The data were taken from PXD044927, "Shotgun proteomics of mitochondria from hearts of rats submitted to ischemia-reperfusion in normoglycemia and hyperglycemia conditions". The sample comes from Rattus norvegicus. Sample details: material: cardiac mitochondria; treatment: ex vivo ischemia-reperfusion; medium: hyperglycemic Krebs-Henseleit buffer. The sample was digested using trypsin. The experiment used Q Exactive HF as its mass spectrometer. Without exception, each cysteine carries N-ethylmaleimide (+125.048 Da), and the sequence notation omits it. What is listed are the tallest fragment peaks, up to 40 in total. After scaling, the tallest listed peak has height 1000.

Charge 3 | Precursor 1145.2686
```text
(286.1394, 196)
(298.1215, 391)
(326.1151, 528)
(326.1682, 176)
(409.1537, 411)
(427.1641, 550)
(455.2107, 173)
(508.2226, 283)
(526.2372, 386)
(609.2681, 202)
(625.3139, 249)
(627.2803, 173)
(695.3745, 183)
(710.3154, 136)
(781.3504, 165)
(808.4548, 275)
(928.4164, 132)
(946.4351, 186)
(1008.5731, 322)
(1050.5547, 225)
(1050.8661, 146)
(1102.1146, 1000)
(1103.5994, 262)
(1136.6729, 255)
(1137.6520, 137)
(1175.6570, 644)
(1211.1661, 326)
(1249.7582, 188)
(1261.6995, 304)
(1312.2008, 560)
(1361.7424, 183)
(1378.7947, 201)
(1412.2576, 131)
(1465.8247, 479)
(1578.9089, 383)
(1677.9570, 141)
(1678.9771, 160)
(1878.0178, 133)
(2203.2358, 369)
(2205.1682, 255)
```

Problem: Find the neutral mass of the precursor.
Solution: The calculation (m/z − 1.00728) × 3 returns 3432.784 Da.

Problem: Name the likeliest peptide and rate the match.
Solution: GEVPCTVTTAFPLDEAVLSELKTVLNSFLSK - 99%

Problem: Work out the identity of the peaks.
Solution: 286.1394 is b3 | 298.1215 is int(PC-CO) | 326.1151 is int(PC) | 326.1682 is int(EVP) | 409.1537 is int(PCT-H2O) | 427.1641 is int(PCT) | 455.2107 is int(PLDE) | 627.2803 is int(PCTVT) | 695.3745 is y6 | 808.4548 is y7 | 1008.5731 is y9 | 1102.1146 is y20++ | 1136.6729 is y10 | 1175.6570 is y21++ | 1211.1661 is y22++ | 1249.7582 is y11 | 1261.6995 is y23++ | 1312.2008 is y24++ | 1361.7424 is y25++ | 1378.7947 is y12 | 1412.2576 is y26++ | 1465.8247 is y13 | 1578.9089 is y14 | 1677.9570 is y15 | 2203.2358 is y20

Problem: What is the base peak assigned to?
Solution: The ion at m/z 1102.1146 is y20++, corresponding to the last 20 residues (PLDEAVLSELKTVLNSFLSK), charge 2+.